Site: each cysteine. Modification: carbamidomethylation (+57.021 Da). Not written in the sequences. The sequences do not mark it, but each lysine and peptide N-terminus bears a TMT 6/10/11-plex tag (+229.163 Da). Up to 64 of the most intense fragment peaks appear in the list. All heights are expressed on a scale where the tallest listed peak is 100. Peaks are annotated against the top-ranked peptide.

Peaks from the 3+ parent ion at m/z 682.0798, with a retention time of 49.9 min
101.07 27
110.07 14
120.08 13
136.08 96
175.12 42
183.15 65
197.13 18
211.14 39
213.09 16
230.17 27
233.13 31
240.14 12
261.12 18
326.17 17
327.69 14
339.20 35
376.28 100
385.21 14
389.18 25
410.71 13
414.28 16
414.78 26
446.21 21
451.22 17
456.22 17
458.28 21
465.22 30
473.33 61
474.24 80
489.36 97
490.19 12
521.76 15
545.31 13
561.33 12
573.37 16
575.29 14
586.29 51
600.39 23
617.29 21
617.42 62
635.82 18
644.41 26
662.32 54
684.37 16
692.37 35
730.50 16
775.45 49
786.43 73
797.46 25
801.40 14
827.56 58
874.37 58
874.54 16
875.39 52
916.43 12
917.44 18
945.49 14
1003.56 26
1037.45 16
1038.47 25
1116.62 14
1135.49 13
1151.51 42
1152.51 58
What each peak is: 101.07 = imm. Q, 120.08 = imm. F, 230.17 = cleaved tag, 376.28 = y1+, 458.28 = y6-NH3++, 473.33 = y2+
Shortlist:
  SLVSGPTQILAQFPK: 0.60
Measured neutral mass: 2043.218 Da
Likely interfering peptide: EESSPDYNPYQGISVPLQLK (4+, m/z 681.37): 489.36 = y2+, 575.29 = b3+, 617.42 = y3+, 662.32 = b4+, 730.50 = y4+, 827.56 = y5+, 1151.51 = b8+

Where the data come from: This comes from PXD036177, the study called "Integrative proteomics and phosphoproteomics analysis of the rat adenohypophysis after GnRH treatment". Species: Rattus norvegicus. The study asks how gonadotropin-releasing hormone (GnRH) stimulation changes protein abundance and protein phosphorylation in the rat adenohypophysis, in relation to FSH synthesis and secretion. Male rats received a GnRH analog (gonadorelin) or served as negative controls, three pooled replicates per group. Samples were TMT-labelled, combined, fractionated by high-pH HPLC and analysed for the proteome and an IMAC-enriched phosphoproteome. Conditions of this sample: material: adenohypophysis; multiplexed conditions: negative control and GnRH (gonadorelin) treated. Proteins were cut into peptides with trypsin. Fragment spectra were generated by HCD and measured on Q Exactive HF.